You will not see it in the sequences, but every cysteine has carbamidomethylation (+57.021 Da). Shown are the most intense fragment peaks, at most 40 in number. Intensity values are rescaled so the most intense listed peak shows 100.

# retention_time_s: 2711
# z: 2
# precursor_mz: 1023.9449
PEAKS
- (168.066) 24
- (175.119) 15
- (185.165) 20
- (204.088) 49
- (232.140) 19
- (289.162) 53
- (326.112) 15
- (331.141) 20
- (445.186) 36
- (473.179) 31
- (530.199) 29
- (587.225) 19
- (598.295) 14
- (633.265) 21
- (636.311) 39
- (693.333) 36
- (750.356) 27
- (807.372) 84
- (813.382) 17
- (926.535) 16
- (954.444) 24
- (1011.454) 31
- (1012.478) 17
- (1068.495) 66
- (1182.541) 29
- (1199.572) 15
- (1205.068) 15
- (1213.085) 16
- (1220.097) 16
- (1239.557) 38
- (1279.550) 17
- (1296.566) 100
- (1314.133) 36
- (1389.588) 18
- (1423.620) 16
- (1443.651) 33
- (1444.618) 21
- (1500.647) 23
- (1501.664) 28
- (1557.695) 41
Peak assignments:
* 175.119 = y1 +R
* 232.140 = y2 +G
* 289.162 = y3 +G
* 636.311 = y6 +PSY
* 693.333 = y7 +G
* 750.356 = y8 +G
* 807.372 = y9 +G
* 954.444 = y10 +F
* 1011.454 = y11 +G
* 1068.495 = y12 +G
* 1182.541 = y13 +N
* 1239.557 = y14 +G
* 1296.566 = y15 +G
* 1443.651 = y16 +F
* 1500.647 = y17 +G
* 1557.695 = y18 +G
* 1279.550 = y15-17
* 473.179 = b6-17
* 530.199 = b7-17
* 587.225 = b8-17
Proposed sequence: GGFGGNGGFGGNGGFGGGPSYGGR
Estimated confidence: 99%
Chemical formula: C88H119N29O29
Precursor mass error: +1.2 ppm
Matched intensity: 64%
Bonds covered: 16 of 23
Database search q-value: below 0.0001
Precursor neutral mass: 2045.875 Da

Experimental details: The sample was digested using trypsin. Fragment ions were generated by HCD.